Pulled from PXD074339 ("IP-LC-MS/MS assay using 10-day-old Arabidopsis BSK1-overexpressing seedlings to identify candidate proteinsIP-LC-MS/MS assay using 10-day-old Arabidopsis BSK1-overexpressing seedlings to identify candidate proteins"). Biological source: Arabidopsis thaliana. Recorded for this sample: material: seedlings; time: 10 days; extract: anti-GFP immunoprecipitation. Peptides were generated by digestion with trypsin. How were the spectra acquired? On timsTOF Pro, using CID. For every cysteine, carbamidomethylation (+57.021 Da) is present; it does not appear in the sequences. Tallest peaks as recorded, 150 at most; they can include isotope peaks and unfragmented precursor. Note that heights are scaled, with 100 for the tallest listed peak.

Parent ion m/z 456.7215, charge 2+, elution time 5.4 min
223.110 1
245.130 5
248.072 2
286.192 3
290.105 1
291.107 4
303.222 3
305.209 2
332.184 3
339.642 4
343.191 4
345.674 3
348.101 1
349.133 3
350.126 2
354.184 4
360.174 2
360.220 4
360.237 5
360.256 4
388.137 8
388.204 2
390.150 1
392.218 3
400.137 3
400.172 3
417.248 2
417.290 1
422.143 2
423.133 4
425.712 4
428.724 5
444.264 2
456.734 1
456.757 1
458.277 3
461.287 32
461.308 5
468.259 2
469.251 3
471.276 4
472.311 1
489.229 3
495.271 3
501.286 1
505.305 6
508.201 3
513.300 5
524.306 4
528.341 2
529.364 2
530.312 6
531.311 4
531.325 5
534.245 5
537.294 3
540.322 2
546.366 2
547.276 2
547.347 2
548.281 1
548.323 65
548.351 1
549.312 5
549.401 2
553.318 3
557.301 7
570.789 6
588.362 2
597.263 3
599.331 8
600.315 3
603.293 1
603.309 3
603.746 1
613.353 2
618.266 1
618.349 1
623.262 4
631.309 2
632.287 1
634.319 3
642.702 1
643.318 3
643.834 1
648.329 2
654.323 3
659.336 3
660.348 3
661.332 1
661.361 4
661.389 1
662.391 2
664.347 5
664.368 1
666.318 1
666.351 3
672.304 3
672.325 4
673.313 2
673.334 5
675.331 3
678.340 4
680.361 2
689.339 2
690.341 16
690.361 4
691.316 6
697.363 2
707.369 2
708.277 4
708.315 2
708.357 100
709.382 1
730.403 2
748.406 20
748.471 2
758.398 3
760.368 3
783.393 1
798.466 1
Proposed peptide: GFCSTGKR
Confidence: 95%
Chemical formula: C37H61N13O12S
Error: +0.1 ppm
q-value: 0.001
Precursor neutral mass: 911.428 Da
Matched peaks: 708.357 (y6), 548.323 (y5), 461.287 (y4), 690.341 (y6-H2O), 530.312 (y5-H2O), 691.316 (y6-NH3), 360.237 (y3), 531.311 (y5-H2O isotope), 286.192 (y2-NH3), 345.674 (y6-H2O^2+), 444.264 (y4-NH3), 248.072 (internal CS)